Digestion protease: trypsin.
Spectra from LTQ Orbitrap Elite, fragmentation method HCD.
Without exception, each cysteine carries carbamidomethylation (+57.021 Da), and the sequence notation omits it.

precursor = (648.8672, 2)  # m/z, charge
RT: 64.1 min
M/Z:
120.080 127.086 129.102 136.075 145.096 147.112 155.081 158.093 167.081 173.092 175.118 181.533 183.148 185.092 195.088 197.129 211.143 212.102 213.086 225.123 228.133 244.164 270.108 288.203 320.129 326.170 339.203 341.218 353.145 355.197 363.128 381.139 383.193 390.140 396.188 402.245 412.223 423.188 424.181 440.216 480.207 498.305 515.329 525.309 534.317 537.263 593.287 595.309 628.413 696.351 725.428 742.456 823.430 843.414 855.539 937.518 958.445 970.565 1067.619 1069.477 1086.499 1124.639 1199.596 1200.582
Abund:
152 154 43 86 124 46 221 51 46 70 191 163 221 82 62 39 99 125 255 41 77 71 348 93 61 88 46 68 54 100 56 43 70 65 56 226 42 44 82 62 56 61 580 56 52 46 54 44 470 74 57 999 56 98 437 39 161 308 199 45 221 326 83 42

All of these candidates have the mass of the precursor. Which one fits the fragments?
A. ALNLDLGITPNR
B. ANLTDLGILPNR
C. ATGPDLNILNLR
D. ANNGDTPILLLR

The answer is ATGPDLNILNLR, option C. The b and y ions that match come to 1 for A, 1 for B, 12 for C and 2 for D.

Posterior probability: 0.99
Fragment assignments: a2 = 145.096 | b2-H2O = 155.081 | y1-NH3 = 158.093 | b2 = 173.092 | y1 = 175.118 | int. PD-CO = 185.092 | b3-H2O = 212.102 | int. PD = 213.086 | int. LN = 228.133 | int. GPD = 270.108 | y2 = 288.203 | int. PDL = 326.170 | int. LNI = 341.218 | int. GPDL = 383.193 | y3 = 402.245 | b5-H2O = 424.181 | int. PDLN = 440.216 | y4-NH3 = 498.305 | y4 = 515.329 | y9-H2O(2+) = 525.309 | y9(2+) = 534.317 | b6-H2O = 537.263 | y5 = 628.413 | y6-NH3 = 725.428 | y6 = 742.456 | y7 = 855.539 | y8 = 970.565 | y9 = 1067.619 | y10 = 1124.639